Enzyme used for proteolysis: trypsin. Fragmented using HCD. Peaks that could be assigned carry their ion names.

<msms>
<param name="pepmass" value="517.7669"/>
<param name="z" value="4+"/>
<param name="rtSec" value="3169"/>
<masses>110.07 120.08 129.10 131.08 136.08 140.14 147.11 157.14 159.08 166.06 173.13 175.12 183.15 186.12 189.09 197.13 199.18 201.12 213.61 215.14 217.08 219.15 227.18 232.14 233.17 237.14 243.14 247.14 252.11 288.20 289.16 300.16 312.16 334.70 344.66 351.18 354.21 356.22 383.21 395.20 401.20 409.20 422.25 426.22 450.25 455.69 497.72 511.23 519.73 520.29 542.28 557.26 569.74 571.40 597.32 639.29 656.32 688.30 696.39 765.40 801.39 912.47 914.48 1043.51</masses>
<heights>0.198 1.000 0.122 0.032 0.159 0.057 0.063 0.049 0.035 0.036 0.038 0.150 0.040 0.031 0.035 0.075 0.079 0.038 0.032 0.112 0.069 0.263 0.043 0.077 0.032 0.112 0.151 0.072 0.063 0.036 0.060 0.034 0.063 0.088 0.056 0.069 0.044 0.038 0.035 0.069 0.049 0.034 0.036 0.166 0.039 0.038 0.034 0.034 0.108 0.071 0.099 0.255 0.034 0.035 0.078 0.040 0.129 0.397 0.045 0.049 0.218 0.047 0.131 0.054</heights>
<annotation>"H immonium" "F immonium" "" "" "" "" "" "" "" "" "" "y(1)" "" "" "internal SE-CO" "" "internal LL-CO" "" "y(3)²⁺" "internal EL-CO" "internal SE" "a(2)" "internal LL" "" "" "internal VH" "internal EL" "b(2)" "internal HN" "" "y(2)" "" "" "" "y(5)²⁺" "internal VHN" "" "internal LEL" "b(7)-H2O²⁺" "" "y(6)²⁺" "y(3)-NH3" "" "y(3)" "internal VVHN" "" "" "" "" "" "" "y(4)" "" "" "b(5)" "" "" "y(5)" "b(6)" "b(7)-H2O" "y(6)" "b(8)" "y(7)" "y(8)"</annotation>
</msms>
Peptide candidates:
* FVVHNVSELELLMMHNR - very strong
Mods: none
Chemical formula: C91H146N26O25S2
Error: -0.4 ppm
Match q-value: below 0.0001
Order not shown by the fragments: F1-V2, V3-N5, S7-E8